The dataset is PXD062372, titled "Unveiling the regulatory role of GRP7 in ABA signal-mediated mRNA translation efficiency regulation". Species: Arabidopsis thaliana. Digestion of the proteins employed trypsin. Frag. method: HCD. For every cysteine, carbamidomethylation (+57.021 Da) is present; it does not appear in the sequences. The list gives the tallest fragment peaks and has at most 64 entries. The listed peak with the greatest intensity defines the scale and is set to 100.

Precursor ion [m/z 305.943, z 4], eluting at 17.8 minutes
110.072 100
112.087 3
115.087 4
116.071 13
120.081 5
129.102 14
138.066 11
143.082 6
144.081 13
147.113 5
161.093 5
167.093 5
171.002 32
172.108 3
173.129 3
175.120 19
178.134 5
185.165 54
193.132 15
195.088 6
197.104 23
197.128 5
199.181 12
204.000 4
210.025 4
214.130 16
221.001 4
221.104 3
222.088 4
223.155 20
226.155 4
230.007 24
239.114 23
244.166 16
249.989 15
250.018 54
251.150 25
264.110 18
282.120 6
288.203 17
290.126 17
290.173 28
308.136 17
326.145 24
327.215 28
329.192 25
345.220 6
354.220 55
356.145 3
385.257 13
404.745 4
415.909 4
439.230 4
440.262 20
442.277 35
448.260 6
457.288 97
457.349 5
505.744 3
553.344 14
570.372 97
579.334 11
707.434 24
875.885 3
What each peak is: H immonium = 110.072, R-NH3 immonium = 112.087, y1-H2O+ = 129.102, y1+ = 147.113, a2+ = 185.165, int. GR = 214.130, int. TH-H2O = 221.104, int. HL-CO = 223.155, y2-H2O+ = 226.155, int. TH = 239.114, y2+ = 244.166, int. HL = 251.150, int. STH-H2O = 308.136, int. STH = 326.145, int. LGR = 327.215, y6++ = 354.220, y7++ = 404.745, int. LSTH = 439.230, y4-NH3+ = 440.262, y8++ = 448.260, y4+ = 457.288, y5-NH3+ = 553.344, y5+ = 570.372, y6+ = 707.434
What it could be:
#1 VILSTHLGRPK (prob. 99%)
Modifications: none
Molecular formula: C55H97N17O14
Intensity explained: 58%
Neutral mass: 1219.743 Da